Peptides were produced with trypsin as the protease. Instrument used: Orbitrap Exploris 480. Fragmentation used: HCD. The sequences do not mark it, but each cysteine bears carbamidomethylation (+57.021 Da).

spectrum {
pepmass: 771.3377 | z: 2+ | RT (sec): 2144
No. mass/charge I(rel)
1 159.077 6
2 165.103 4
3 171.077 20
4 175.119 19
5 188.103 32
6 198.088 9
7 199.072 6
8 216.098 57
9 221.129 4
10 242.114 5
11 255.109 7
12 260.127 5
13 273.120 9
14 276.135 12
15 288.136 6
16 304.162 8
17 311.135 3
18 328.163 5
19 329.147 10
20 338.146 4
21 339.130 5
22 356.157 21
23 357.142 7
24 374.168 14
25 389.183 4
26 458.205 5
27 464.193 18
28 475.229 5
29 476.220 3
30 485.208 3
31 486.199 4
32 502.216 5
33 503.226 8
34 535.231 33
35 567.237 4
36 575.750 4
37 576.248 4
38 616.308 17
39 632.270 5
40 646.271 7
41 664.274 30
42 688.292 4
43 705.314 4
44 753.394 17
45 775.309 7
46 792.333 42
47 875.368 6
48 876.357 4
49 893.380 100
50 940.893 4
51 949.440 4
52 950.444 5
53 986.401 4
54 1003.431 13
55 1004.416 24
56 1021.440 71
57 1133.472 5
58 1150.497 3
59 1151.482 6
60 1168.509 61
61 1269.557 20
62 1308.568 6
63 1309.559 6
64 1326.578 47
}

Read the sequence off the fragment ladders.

The neutral mass is 1540.661 Da for the 2+ precursor at m/z 771.3377.

y ions: C-terminus first, starting mass water plus a proton (19.018):
y1 175.119: +156.101 = R
y2 304.162: +129.043 = E
y3 464.193: +160.031 = C(+57.02)
y4 535.231: +71.038 = A
y5 664.274: +129.043 = E
y6 792.333: +128.059 = Q
y7 893.380: +101.047 = T
y8 1021.440: +128.060 = Q
y9 1168.509: +147.069 = F
y10 1269.557: +101.048 = T
y11 1326.578: +57.021 = G
Remainder from the last y ion to MH+: 215.09 = tentatively N + T, or Q + S, order unknown

b-ion series, N-terminus onward, starting at 1.007 (a proton):
b2 216.098: +215.091 = tentatively N + T, or Q + S, order unknown
b3 273.120: +57.022 = G
b4 374.168: +101.048 = T

Combined: (215.091 Da)GTFQTQEACER. These steps give only the mass of each gap.

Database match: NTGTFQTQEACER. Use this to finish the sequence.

Gap 215.091 -> NT (215.091)
Whole peptide: calculated 1540.658 Da, measured 1540.661.

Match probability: 0.99
Identified fragments: {"y1": 175.119, "y2": 304.162, "y3": 464.193, "y4": 535.231, "y5": 664.274, "y6": 792.333, "y7": 893.380, "y8": 1021.440, "y9": 1168.509, "y10": 1269.557, "y11": 1326.578, "b2": 216.098, "b3": 273.120, "b4": 374.168, "y6-NH3": 775.309, "y7-H2O": 875.368, "y7-NH3": 876.357, "y8-H2O": 1003.431, "y8-NH3": 1004.416, "y8-H2O++": 502.216, "y9-H2O": 1150.497, "y9-NH3": 1151.482, "y9-H2O++": 575.750, "y9-NH3++": 576.248, "y11-H2O": 1308.568, "y11-NH3": 1309.559, "y12-H2O++": 705.314, "b2-H2O": 198.088, "b2-NH3": 199.072, "b3-H2O": 255.109, "b4-H2O": 356.157, "b4-NH3": 357.142, "b5-H2O": 503.226, "b6-NH3": 632.270, "a2": 188.103, "int. TG": 159.077, "int. TGT-H2O": 242.114, "int. TGT": 260.127, "int. FQ": 276.135, "int. QEA-H2O": 311.135, "int. QEA": 329.147}